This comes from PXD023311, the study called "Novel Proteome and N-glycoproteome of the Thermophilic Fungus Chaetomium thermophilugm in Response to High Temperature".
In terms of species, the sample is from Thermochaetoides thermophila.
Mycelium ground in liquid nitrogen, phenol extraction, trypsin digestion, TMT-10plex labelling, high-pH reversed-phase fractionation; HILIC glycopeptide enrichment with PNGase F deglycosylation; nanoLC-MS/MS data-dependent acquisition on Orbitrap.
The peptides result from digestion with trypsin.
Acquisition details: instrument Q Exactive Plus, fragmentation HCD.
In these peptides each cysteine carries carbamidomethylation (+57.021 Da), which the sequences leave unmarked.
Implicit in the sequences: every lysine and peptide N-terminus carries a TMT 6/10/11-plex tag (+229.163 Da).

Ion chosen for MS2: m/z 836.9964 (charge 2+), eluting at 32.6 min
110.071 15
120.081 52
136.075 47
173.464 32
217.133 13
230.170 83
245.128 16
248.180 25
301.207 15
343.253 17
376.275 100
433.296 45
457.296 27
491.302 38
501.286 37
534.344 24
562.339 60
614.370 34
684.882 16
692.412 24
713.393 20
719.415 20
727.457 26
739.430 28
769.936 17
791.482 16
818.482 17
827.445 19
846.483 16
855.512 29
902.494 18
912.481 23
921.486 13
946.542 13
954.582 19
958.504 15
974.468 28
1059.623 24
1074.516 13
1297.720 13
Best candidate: AAEIIQVLDDK
ID confidence: confident, 99%
Error: -1.8 ppm
Matched intensity: 42%
Bonds covered: 8 of 10
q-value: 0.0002
Protein match: Pre-mRNA-splicing factor (CTHT_0071530, G0SFN9)
Location: 577-587
Peak annotations: {"cleaved tag": 230.17, "b1": 301.21, "y1": 376.28, "y2": 491.30, "b3": 501.29, "b4": 614.37, "y4": 719.42, "b5": 727.46, "y5": 818.48, "b6": 855.51, "y6": 946.54, "b7": 954.58, "y7": 1059.62, "b10": 1297.72}